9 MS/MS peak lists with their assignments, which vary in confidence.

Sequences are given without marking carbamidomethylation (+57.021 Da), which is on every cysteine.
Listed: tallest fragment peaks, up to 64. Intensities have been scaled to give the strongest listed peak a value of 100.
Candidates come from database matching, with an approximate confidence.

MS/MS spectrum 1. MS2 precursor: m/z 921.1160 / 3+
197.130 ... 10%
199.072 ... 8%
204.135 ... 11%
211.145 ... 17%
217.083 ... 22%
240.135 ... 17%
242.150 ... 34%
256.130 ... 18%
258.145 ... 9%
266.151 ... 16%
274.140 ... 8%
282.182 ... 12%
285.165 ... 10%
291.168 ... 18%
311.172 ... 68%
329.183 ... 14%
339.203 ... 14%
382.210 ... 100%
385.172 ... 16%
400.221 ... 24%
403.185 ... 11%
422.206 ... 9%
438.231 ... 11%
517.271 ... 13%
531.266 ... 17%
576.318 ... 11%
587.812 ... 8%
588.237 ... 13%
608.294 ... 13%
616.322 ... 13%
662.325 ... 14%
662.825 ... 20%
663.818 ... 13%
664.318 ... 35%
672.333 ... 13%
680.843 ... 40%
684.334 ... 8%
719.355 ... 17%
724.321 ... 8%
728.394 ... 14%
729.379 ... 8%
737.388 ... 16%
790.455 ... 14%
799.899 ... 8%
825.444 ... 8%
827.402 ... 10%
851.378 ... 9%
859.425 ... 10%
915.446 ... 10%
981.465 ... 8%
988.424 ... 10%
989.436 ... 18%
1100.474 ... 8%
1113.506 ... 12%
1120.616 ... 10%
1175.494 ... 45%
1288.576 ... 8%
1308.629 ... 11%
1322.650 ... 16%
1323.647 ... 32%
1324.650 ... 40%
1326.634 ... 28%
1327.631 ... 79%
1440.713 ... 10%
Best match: QRPGHGLEWIGEILPGSGSTNYNEK with a sodium ion in place of a proton (+21.982 Da) (unlocalised) (40%)
Peaks accounted for: 1175.49 y11; 1288.58 y12; 285.17 b2; 438.23 b8 2+; 531.27 b9 2+; 587.81 b10 2+; 616.32 b11 2+; 680.84 b12 2+; 737.39 b13 2+; 1308.63 y24-NH3 2+; 422.21 b4-NH3; 728.39 b7-H2O; 729.38 b7-NH3; 672.33 b12-NH3 2+; 915.45 parent-NH3 3+

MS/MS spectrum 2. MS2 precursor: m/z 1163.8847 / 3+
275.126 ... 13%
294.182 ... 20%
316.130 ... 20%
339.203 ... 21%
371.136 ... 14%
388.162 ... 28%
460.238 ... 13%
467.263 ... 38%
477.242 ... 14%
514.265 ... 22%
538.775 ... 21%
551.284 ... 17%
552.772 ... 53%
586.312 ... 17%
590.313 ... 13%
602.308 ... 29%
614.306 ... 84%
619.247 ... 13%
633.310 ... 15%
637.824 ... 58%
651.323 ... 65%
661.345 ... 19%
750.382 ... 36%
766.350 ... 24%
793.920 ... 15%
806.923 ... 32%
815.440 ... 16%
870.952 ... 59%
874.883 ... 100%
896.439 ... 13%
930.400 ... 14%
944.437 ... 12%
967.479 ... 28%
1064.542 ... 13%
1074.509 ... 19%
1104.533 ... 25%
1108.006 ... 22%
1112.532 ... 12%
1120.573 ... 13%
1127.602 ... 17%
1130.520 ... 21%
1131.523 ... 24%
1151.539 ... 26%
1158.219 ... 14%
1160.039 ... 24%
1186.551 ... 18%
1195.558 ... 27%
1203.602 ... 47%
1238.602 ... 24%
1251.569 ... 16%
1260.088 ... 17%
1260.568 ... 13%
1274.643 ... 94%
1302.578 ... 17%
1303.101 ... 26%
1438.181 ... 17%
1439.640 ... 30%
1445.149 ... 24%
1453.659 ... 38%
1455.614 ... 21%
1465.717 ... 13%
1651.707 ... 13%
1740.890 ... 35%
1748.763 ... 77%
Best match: PGPGPAHPGGAAHVAPQLQPPDHGDWTYEEQFK selected as M+1 (90%)
Molecular formula: C158H222N44O47
Matched intensity: 60%
Bonds covered: 16 of 32
Order not shown by the fragments: P1-A6, P8-A11, P16-Q17, P21-H23, G24-D25, T27-E29, E30-Q31, F32-K33
Peaks accounted for: 294.18 y2; 551.28 y4; 944.44 y7; 1130.52 y8; 1302.58 y10; 1651.71 y13; 1748.76 y14; 874.88 y14 2+; 1108.01 y18 2+; 1438.18 y26 2+; 477.24 b6; 614.31 b7; 896.44 b11; 967.48 b12; 1104.53 b13; 552.77 b13 2+; 1203.60 b14; 602.31 b14 2+; 1274.64 b15; 637.82 b15 2+; 750.38 b17 2+; 806.92 b18 2+; 1740.89 b19; 870.95 b19 2+; 930.40 y15-NH3 2+; 586.31 a7; 339.20 int. PQL; 467.26 int. PQLQ; 619.25 int. PPDHGD; 1131.52 y8 M+1

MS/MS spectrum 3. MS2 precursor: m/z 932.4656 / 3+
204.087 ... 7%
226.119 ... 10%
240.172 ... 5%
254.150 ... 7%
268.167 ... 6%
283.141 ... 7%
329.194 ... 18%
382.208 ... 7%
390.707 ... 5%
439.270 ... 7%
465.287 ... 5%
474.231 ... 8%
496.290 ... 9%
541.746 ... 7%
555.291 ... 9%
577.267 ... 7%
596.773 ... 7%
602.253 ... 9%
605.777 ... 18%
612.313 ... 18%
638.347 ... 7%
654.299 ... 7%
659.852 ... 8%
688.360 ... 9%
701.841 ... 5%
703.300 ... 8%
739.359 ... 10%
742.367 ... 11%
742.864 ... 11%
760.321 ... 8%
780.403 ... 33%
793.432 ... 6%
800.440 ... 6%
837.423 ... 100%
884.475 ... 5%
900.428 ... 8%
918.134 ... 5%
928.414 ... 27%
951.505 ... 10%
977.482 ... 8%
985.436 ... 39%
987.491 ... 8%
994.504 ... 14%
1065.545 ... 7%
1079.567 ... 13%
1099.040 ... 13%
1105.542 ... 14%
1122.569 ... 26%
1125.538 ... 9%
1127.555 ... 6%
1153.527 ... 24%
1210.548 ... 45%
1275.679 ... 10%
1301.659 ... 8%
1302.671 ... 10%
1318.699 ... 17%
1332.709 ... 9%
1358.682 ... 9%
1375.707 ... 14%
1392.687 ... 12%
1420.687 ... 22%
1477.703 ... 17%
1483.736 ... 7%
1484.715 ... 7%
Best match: SGDRGETGPAGPAGPVGPVGARGPAGP(ox)QGPR (15%); or SGDRGETGPAGPAGPVGPVGARGP(ox)AGPQGPR (10%); or SGDRGETGPAGPAGPVGP(ox)VGARGPAGPQGPR (10%)
Peaks accounted for for the first candidate: 329.19 y3; 1079.57 y11; 1332.71 y14; 793.43 y17 2+; 602.25 b6; 703.30 b7; 760.32 b8; 928.41 b10; 985.44 b11; 541.75 b12 2+; 1153.53 b13; 577.27 b13 2+; 1210.55 b14; 605.78 b14 2+; 654.30 b15 2+; 596.77 b14-H2O 2+; 226.12 int. GPA; 254.15 int. GPV; 283.14 int. QGP

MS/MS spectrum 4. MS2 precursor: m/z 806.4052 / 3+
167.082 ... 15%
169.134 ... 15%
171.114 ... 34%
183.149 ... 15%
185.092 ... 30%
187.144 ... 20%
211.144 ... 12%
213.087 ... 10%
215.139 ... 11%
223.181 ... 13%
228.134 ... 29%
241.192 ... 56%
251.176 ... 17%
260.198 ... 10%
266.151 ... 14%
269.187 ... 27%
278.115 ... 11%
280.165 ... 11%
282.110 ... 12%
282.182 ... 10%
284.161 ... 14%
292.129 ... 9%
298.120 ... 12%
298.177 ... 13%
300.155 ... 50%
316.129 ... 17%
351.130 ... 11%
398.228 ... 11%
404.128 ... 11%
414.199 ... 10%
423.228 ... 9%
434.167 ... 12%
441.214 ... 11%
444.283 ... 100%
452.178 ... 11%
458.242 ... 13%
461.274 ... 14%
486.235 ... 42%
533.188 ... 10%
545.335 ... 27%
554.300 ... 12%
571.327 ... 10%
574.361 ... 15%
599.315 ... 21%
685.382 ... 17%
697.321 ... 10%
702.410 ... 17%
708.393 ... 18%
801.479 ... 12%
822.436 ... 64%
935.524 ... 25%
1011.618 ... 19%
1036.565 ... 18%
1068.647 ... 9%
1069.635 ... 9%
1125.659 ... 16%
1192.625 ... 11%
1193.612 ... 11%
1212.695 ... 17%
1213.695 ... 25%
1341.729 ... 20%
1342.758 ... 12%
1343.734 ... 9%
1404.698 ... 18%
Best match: (+26)-GQEWIGEINPGSSTINYTPSLK (30%)
Peaks accounted for: 260.20 y2; 444.28 y4; 545.34 y5; 708.39 y6; 822.44 y7; 935.52 y8; 1036.57 y9; 697.32 b6; 1192.63 y11-H2O; 1193.61 y11-NH3; 280.17 int. PSL-H2O; 298.18 int. PSL; 300.16 int. IGE; 414.20 int. GEIN; 486.24 int. EWIG

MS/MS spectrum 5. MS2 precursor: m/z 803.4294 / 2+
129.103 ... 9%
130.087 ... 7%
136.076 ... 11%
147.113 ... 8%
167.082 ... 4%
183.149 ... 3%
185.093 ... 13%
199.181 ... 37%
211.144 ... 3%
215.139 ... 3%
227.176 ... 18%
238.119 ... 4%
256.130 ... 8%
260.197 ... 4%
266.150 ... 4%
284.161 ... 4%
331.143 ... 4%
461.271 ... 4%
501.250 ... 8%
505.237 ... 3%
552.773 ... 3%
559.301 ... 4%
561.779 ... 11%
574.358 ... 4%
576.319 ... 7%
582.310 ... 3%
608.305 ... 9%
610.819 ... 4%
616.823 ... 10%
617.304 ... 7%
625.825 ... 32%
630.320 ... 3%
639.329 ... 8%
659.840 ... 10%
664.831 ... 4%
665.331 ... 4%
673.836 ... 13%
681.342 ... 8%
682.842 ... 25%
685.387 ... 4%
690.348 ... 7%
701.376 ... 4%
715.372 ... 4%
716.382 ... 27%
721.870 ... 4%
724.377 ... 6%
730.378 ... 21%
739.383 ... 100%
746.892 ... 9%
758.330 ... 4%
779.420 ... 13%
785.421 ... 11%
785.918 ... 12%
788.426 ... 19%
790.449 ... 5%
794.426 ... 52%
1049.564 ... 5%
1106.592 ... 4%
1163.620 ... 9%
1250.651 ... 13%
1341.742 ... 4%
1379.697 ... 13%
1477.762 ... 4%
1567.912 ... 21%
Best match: no reliable match

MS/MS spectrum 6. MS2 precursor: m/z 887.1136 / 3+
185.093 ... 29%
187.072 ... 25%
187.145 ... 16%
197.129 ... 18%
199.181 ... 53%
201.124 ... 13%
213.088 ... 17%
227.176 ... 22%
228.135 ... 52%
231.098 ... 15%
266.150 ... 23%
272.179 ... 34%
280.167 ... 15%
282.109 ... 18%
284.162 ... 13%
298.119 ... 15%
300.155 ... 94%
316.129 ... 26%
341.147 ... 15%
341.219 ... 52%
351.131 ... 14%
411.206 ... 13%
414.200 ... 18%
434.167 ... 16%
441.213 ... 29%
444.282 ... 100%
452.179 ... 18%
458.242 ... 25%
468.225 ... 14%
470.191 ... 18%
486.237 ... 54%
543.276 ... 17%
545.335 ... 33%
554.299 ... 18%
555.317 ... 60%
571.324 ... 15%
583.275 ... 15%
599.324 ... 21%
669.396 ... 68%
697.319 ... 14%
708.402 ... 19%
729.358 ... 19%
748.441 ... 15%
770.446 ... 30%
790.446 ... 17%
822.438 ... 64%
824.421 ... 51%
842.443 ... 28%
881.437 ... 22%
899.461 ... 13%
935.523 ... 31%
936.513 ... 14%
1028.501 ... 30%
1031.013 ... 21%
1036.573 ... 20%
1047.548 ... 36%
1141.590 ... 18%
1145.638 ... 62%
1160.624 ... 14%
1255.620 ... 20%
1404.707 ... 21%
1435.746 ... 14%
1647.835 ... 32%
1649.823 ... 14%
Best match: GLEWIGEINPDSSTINYTPSLKD(-h2o)K (20%); or GLEWIGEINPDSSTINYTPS(-h2o)LKDK (15%)
Peaks accounted for for the first candidate: 669.40 y6; 770.45 y7; 1047.55 y9; 1160.62 y10; 1435.75 y13; 1647.84 y15; 824.42 y15 2+; 881.44 y16 2+; 1031.01 y19 2+; 300.16 b3; 486.24 b4; 599.32 b5; 555.32 y5-NH3; 458.24 y8-H2O 2+; 468.23 b4-H2O; 571.32 a5; 414.20 int. GEIN

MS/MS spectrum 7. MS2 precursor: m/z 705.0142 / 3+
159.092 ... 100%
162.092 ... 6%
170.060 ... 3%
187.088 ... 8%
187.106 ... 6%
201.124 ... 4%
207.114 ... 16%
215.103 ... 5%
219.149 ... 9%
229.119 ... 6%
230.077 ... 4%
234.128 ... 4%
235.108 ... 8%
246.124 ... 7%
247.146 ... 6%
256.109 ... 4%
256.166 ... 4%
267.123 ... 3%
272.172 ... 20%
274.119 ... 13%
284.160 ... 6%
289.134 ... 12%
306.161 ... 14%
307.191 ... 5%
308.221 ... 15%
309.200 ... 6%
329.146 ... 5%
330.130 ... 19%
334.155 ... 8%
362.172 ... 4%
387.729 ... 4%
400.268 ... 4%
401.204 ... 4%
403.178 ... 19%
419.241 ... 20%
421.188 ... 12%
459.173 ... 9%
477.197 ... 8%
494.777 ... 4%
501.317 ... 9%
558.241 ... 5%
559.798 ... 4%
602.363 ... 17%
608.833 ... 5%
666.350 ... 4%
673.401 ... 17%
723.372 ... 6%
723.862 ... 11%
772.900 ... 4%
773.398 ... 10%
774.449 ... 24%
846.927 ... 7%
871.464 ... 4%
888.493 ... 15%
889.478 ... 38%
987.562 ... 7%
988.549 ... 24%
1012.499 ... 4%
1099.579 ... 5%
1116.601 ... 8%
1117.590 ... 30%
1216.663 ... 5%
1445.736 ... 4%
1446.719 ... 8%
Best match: not identified

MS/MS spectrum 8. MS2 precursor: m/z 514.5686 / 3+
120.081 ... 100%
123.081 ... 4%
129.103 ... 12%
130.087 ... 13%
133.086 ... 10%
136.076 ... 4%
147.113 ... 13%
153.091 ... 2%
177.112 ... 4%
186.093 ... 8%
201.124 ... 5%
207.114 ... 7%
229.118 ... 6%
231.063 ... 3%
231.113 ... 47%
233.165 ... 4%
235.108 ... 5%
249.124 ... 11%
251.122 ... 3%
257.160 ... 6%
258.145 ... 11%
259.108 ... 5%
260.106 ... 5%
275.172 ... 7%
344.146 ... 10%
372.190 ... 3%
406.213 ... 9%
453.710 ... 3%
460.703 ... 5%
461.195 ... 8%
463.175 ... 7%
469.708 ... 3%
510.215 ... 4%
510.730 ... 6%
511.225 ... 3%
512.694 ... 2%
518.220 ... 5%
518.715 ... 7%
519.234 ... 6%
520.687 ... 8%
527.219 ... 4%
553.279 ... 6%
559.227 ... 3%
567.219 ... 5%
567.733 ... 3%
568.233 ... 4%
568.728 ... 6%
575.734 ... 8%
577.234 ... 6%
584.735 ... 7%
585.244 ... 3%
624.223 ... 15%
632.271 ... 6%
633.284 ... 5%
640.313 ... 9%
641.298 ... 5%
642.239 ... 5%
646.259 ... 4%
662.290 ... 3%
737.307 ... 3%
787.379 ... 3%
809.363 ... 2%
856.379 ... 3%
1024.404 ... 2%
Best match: EFLDDLFSFMQK with a sodium ion in place of a proton (+21.982 Da); the site is not settled (90%)
Peaks accounted for: 147.11 y1; 275.17 y2; 406.21 y3; 553.28 y4; 640.31 y5; 787.38 y6; 519.23 y8 2+; 642.24 b5; 129.10 y1-H2O; 130.09 y1-NH3; 257.16 y2-H2O; 258.15 y2-NH3; 510.73 y8-NH3 2+; 568.23 y9-NH3 2+; 259.11 b2-H2O; 372.19 b3-H2O; 624.22 b5-H2O; 737.31 b6-H2O; 249.12 a2; 201.12 int. LD-CO; 207.11 int. FS-CO; 229.12 int. LD; 235.11 int. FS; 260.11 int. MQ; 120.08 F immonium

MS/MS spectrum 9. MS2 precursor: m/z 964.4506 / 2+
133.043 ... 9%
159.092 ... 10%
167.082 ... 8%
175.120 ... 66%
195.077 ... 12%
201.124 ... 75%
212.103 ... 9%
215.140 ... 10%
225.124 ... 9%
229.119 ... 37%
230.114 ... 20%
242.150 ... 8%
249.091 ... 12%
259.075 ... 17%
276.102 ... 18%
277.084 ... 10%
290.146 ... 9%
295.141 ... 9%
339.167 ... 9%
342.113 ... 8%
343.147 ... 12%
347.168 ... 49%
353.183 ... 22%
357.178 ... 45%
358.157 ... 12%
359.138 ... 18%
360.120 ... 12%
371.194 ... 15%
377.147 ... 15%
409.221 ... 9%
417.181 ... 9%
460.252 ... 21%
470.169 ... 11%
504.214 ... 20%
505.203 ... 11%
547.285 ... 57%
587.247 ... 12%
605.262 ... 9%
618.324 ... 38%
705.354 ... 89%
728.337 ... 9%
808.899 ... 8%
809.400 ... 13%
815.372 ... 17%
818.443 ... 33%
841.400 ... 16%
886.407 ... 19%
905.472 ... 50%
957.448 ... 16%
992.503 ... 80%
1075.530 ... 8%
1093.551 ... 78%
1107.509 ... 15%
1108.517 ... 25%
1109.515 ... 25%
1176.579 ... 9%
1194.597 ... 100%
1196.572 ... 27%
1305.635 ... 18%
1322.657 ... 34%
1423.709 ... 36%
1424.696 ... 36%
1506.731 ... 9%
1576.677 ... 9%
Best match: DIQM(ox)TQTTSSLSASLGDR selected as M+1 (85%); or DIQM(ox)TQ(deam)TTSSLSASLGDR (5%)
Molecular formula: C76H131N23O33S
Matched intensity: 70%
Bonds covered: 16 of 17
Order not shown by the fragments: D1-I2
Peaks accounted for for the first candidate: 175.12 y1; 290.15 y2; 347.17 y3; 460.25 y4; 547.29 y5; 618.32 y6; 705.35 y7; 818.44 y8; 905.47 y9; 992.50 y10; 1093.55 y11; 1194.60 y12; 1322.66 y13; 1423.71 y14; 229.12 b2; 357.18 b3; 504.21 b4; 605.26 b5; 1176.58 y12-H2O; 1305.64 y13-NH3; 339.17 b3-H2O; 587.25 b5-H2O; 201.12 a2; 212.10 int. TQ-H2O; 230.11 int. TQ; 242.15 int. IQ; 249.09 int. M(ox)T; 276.10 int. QM(ox); 359.14 int. QM(ox)T-H2O; 377.15 int. QM(ox)T

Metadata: Proteolysis: trypsin. Mass spectrometer: Q Exactive HF. Fragmentation method: HCD.